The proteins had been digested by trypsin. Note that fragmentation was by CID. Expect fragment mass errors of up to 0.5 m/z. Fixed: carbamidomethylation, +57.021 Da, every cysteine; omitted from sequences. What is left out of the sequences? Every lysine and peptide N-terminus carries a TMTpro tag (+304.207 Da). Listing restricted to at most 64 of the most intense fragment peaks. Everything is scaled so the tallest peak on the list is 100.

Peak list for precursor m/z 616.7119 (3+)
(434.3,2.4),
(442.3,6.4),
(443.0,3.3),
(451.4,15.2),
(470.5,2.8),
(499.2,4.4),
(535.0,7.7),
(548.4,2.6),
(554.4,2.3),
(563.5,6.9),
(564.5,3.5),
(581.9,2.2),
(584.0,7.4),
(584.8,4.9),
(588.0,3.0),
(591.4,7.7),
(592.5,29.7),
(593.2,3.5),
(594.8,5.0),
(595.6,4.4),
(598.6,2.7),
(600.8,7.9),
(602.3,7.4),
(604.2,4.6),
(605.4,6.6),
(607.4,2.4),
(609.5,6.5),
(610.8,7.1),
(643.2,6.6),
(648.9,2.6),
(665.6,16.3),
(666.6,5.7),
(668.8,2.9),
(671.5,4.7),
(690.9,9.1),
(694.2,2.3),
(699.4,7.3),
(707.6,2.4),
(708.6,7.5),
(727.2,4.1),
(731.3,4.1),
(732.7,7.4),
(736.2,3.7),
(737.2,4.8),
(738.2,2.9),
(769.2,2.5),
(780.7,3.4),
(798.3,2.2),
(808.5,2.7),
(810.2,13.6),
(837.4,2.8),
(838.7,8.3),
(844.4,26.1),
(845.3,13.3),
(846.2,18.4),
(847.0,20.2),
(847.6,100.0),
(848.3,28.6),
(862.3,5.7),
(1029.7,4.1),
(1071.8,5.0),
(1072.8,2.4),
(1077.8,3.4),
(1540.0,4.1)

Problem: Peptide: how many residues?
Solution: Number of residues: 8.

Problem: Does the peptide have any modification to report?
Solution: No modification to report.

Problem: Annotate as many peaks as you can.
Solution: 434.3 [y1-17]; 451.4 [y1]; 535.0 [b4(2+)]; 592.5 [b5(2+)]; 665.6 [y3]; 666.6 [y3+i]; 690.9 [b7-17(2+) or b7-18(2+)]; 699.4 [b7(2+)]; 737.2 [y7(2+)]; 808.5 [b2]

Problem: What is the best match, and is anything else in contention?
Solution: {"AKMEDTLK": "99%"}

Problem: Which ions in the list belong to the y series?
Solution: y1, y3 and y7.